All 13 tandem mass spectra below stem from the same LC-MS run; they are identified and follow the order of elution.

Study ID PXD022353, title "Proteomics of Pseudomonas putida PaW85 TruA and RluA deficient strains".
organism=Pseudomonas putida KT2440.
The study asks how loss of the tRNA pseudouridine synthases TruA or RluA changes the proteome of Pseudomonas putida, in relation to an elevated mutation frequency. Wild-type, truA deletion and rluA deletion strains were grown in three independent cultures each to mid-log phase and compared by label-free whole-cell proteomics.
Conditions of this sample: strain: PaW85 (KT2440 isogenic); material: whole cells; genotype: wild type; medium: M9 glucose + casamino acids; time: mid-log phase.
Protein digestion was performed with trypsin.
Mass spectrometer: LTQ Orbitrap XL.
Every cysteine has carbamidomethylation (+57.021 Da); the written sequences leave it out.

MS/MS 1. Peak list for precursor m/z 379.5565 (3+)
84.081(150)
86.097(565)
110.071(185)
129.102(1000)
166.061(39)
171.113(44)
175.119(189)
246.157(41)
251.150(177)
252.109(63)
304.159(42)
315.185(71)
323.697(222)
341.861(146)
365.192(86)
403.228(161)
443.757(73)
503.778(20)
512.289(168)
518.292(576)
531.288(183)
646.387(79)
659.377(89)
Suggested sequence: LHNLKQVER
Match confidence: near certain
Could also be: none in contention
Modified residues: none | Chemical formula: C49H85N17O14 | Mass error: +1.3 ppm | Residues the ladder does not order: none
Fragment ions: 84.081 (immonium K-NH3) | 86.097 (immonium L/I) | 110.071 (immonium H) | 175.119 (y(1)) | 251.150 (b(2)) | 252.109 (internal HN) | 304.159 (y(2)) | 341.861 (y(8)+++) | 365.192 (b(3)) | 403.228 (y(3)) | 443.757 (y(7)++) | 503.778 (y(8)-NH3++) | 512.289 (y(8)++) | 531.288 (y(4)) | 659.377 (y(5))

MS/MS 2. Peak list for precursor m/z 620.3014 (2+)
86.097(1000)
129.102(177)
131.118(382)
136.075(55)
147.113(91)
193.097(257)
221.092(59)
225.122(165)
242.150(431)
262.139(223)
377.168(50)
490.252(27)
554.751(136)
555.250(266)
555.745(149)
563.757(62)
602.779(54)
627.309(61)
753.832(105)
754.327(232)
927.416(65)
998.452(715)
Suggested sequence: IQADNAHLDDK
Match confidence: near certain
Could also be: none in contention
Modified residues: none | Chemical formula: C51H82N16O20 | Mass error: -0.7 ppm | Residues the ladder does not order: D4-A6
Fragment ions: 86.097 (immonium L/I) | 129.102 (y(1)-H2O) | 147.113 (y(1)) | 225.122 (b(2)-NH3) | 242.150 (b(2)) | 262.139 (y(2)) | 377.168 (y(3)) | 490.252 (y(4)) | 554.751 (y(10)-H2O++) | 555.250 (y(10)-NH3++) | 563.757 (y(10)++) | 627.309 (y(5)) | 927.416 (y(8)) | 998.452 (y(9))

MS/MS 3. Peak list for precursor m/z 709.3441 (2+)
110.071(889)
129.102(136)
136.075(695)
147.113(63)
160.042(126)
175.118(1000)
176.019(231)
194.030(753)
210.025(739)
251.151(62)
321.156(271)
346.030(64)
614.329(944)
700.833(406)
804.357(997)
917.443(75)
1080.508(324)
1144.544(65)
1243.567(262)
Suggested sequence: AGQFREDLYYR
Match confidence: very likely
Could also be: none in contention
Modified residues: none | Chemical formula: C64H92N18O19 | Mass error: -3.5 ppm | Residues the ladder does not order: A1-D7
Fragment ions: 136.075 (immonium Y) | 175.118 (y(1)) | 321.156 (y(2)-NH3) | 614.329 (y(4)) | 700.833 (precursor-NH3++) | 804.357 (b(7)) | 917.443 (b(8)) | 1080.508 (b(9)) | 1144.544 (y(8)-NH3) | 1243.567 (b(10))

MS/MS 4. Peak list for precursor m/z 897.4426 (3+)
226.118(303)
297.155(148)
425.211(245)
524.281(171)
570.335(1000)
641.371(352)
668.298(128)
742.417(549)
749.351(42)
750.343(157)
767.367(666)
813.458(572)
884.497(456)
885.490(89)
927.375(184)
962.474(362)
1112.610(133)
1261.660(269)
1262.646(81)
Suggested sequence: ENPQAQVPQAADSNQDLAATAPGQLR
Match confidence: very likely
Could also be: none in contention
Modified residues: none | Chemical formula: C111H180N36O42 | Mass error: +0.1 ppm | Residues the ladder does not order: E1-Q6, P8-Q15, D16-L17, P22-R26
Fragment ions: 226.118 (internal PQ) | 297.155 (internal PQA) | 425.211 (internal PQAQ) | 524.281 (internal PQAQV) | 570.335 (y(5)) | 641.371 (y(6)) | 668.298 (b(6)) | 742.417 (y(7)) | 749.351 (b(7)-H2O) | 750.343 (b(7)-NH3) | 767.367 (b(7)) | 813.458 (y(8)) | 884.497 (y(9)) | 962.474 (y(19)++) | 1112.610 (y(11))

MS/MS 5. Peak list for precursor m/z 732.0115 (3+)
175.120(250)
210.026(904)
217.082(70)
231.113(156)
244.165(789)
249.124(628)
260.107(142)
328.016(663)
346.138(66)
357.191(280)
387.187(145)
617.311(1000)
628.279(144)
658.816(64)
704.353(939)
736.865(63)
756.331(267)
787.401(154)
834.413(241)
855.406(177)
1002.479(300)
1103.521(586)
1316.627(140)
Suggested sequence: EFSEQTGVNVTFVQDNHSR
Match confidence: near certain
Could also be: none in contention
Modified residues: none | Chemical formula: C93H140N28O34 | Mass error: +1.8 ppm | Residues the ladder does not order: E1-Q5, G7-V8, N9-V10, D15-S18
Fragment ions: 175.120 (y(1)) | 249.124 (a(2)) | 346.138 (b(3)-H2O) | 628.279 (y(5)) | 658.816 (y(11)++) | 736.865 (y(13)++) | 756.331 (y(6)) | 787.401 (y(14)++) | 855.406 (y(7)) | 1002.479 (y(8)) | 1103.521 (y(9)) | 1316.627 (y(11))

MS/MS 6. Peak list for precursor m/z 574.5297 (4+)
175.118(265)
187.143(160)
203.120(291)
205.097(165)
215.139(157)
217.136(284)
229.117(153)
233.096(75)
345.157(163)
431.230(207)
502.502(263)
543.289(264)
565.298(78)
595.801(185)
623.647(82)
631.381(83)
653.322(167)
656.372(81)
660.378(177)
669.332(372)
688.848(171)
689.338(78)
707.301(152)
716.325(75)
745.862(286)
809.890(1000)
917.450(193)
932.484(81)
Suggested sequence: FGVEMIGANADTIDKAEDRSR
Match confidence: very likely
Could also be: none in contention
Modified residues: none | Chemical formula: C95H155N29O35S | Mass error: -2.8 ppm | Residues the ladder does not order: F1-G2, V3-I6, G7-A8, N9-A10, D11-D14, K15-S20
Fragment ions: 175.118 (y(1)) | 187.143 (internal TI-CO) | 205.097 (b(2)) | 215.139 (internal TI) | 229.117 (internal VE) | 431.230 (y(7)++) | 653.322 (y(11)++) | 716.325 (y(6)-NH3) | 745.862 (y(13)++) | 809.890 (y(15)++)

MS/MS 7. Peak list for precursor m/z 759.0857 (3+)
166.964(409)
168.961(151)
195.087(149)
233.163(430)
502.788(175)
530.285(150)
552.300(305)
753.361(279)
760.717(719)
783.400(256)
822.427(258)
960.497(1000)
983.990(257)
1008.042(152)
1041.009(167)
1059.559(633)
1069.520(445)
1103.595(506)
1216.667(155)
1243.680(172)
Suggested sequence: FLYNRQPIAIVGEDKVEGVK
Match confidence: very likely
Could also be: none in contention
Modified residues: none | Chemical formula: C104H167N27O30 | Mass error: -0.9 ppm | Residues the ladder does not order: F1-L2, Y3-Q6, P7-I8, G12-K20
Fragment ions: 233.163 (a(2)) | 530.285 (y(10)++) | 552.300 (b(9)++) | 822.427 (b(6)) | 960.497 (y(9)) | 1008.042 (y(18)++) | 1059.559 (y(10)) | 1103.595 (b(9)) | 1216.667 (b(10)) | 1243.680 (y(12))

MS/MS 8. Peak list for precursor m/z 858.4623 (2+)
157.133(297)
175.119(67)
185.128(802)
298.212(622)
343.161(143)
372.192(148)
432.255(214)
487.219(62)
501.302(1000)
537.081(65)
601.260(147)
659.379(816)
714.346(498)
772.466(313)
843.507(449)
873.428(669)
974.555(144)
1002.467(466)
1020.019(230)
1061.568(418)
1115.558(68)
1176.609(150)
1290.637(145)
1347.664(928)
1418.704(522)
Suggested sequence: ALLAGNDSMALGAVSAVR
Match confidence: near certain
Could also be: none in contention
Modified residues: none | Chemical formula: C72H126N22O24S | Mass error: +3.8 ppm | Residues the ladder does not order: A1-L2, G12-V14, S15-V17
Fragment ions: 157.133 (a(2)) | 175.119 (y(1)) | 185.128 (b(2)) | 298.212 (b(3)) | 432.255 (y(4)) | 659.379 (y(7)) | 772.466 (y(8)) | 843.507 (y(9)) | 873.428 (b(9)) | 974.555 (y(10)) | 1061.568 (y(11)) | 1176.609 (y(12)) | 1290.637 (y(13)) | 1347.664 (y(14)) | 1418.704 (y(15))

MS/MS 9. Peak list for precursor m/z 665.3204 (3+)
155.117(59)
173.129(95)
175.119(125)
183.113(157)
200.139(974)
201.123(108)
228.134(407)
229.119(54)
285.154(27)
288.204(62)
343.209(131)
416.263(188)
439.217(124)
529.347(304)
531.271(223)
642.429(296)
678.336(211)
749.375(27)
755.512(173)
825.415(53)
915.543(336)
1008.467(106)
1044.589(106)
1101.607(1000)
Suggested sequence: CNGLTVLEVGDSAFGMPAR
Match confidence: very likely
Could also be: none in contention
Modified residues: only the fixed ones | Chemical formula: C84H136N24O28S2 | Mass error: -0.2 ppm | Residues the ladder does not order: C1-S12, G15-M16, P17-A18
Fragment ions: 175.119 (y(1)) | 343.209 (y(3)) | 531.271 (y(5)) | 678.336 (y(6)) | 749.375 (y(7))
Probable second peptide in the scan: NLGECLLLQLR (2+, m/z 664.87): 228.134 (b(2)) | 285.154 (b(3)) | 288.204 (y(2)) | 416.263 (y(3)) | 529.347 (y(4)) | 642.429 (y(5)) | 755.512 (y(6)) | 915.543 (y(7)) | 1044.589 (y(8)) | 1101.607 (y(9))

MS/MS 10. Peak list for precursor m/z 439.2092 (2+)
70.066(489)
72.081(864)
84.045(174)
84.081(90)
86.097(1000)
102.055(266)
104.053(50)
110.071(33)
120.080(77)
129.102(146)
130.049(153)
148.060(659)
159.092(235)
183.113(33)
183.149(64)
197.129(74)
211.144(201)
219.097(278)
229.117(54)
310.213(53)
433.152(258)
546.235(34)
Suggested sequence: MDWLIAE
Match confidence: very likely
Could also be: none in contention
Modified residues: none | Chemical formula: C40H60N8O12S | Mass error: -1.5 ppm | Residues the ladder does not order: M1-W3
Fragment ions: 84.045 (immonium E-H2O) | 86.097 (immonium L/I) | 102.055 (immonium E) | 104.053 (immonium M) | 130.049 (y(1)-H2O) | 148.060 (y(1)) | 159.092 (immonium W) | 219.097 (y(2)) | 433.152 (b(3)) | 546.235 (b(4))

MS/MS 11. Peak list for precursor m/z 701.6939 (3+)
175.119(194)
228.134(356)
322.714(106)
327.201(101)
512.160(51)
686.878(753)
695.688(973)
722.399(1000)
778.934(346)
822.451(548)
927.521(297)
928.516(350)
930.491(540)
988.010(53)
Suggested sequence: QDSESLAGLSNELDTLVRR
Match confidence: very likely
Could also be: none in contention
Modified residues: none | Chemical formula: C86H147N27O34 | Mass error: -0.2 ppm | Residues the ladder does not order: S3-E4, G8-D14, T15-R18
Fragment ions: 175.119 (y(1)) | 322.714 (y(5)++) | 686.878 (y(12)++) | 695.688 (precursor-H2O+++) | 722.399 (y(13)++) | 778.934 (y(14)++) | 822.451 (y(15)++) | 930.491 (y(17)++) | 988.010 (y(18)++)

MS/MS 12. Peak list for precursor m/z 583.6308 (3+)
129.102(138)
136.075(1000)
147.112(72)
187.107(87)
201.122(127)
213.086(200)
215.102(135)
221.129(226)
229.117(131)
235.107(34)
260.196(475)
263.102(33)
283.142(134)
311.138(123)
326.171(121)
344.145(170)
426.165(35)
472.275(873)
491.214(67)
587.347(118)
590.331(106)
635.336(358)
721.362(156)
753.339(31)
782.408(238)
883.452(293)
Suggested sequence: VDLDFYLTFYPDLK
Match confidence: near certain
Could also be: none in contention
Modified residues: none | Chemical formula: C86H121N15O24 | Mass error: -0.2 ppm | Residues the ladder does not order: V1-D2, L3-Y6, P11-D12
Fragment ions: 129.102 (y(1)-H2O) | 136.075 (immonium Y) | 147.112 (y(1)) | 187.107 (a(2)) | 201.122 (internal DL-CO) | 213.086 (internal PD) | 215.102 (b(2)) | 229.117 (internal DL) | 235.107 (internal DF-CO) | 260.196 (y(2)) | 263.102 (internal DF) | 283.142 (internal FY-CO) | 311.138 (internal FY) | 326.171 (internal PDL) | 344.145 (internal DLD) | 426.165 (internal DFY) | 472.275 (y(4)) | 491.214 (internal DLDF) | 635.336 (y(5)) | 753.339 (b(6)) | 782.408 (y(6)) | 883.452 (y(7))

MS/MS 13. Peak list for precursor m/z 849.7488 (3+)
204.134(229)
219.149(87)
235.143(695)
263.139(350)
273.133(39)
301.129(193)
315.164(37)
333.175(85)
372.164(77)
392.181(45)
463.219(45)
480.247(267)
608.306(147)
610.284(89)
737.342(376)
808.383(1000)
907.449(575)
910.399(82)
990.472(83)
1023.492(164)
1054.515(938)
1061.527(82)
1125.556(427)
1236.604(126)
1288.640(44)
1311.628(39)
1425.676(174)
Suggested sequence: YVEAFWNLVNWAFVAEQFEGK
Match confidence: near certain
Could also be: none in contention
Modified residues: none | Chemical formula: C124H167N27O32 | Mass error: -1.0 ppm | Residues the ladder does not order: Y1-V2, W6-N7, G20-K21
Fragment ions: 204.134 (y(2)) | 235.143 (a(2)) | 263.139 (b(2)) | 273.133 (internal WN-CO) | 301.129 (internal WN) | 315.164 (y(3)-H2O) | 333.175 (y(3)) | 372.164 (internal NWA) | 392.181 (b(3)) | 463.219 (b(4)) | 480.247 (y(4)) | 608.306 (y(5)) | 610.284 (b(5)) | 737.342 (y(6)) | 808.383 (y(7)) | 907.449 (y(8)) | 910.399 (b(7)) | 1023.492 (b(8)) | 1054.515 (y(9)) | 1125.556 (y(10)) | 1236.604 (b(10)) | 1311.628 (y(11)) | 1425.676 (y(12))